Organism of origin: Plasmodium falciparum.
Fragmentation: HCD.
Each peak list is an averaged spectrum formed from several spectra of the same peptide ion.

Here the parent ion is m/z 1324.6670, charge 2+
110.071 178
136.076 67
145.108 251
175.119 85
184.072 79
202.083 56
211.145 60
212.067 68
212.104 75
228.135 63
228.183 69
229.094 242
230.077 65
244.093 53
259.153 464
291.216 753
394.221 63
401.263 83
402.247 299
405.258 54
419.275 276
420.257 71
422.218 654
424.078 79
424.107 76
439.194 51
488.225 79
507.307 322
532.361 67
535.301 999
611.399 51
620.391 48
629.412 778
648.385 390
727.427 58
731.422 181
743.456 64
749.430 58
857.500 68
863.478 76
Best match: (+144.10)-NYLLTNNGNENTGNQNNPIQK(+144.10) (prob. 0.99)
Modified residues: an iTRAQ 4-plex tag on the N-terminus and an iTRAQ 4-plex tag on K21
Elemental formula: C105[13C]6H178N34[15N]2O39
Explained intensity: 85%
Residues whose order the peaks leave open: N7-Q15
Assignments: 136.076 [immonium Y]; 145.108 [intact tag]; 211.145 [int. PI]; 212.104 [int. NP]; 229.094 [int. NN]; 244.093 [int. NE]; 259.153 [b1]; 291.216 [y1]; 394.221 [a2]; 401.263 [y2-H2O]; 402.247 [y2-NH3]; 419.275 [y2]; 422.218 [b2]; 507.307 [a3]; 532.361 [y3]; 535.301 [b3]; 611.399 [y4-H2O]; 620.391 [a4]; 629.412 [y4]; 648.385 [b4]; 731.422 [b5-H2O]; 743.456 [y5]; 749.430 [b5]; 857.500 [y6]; 863.478 [b6]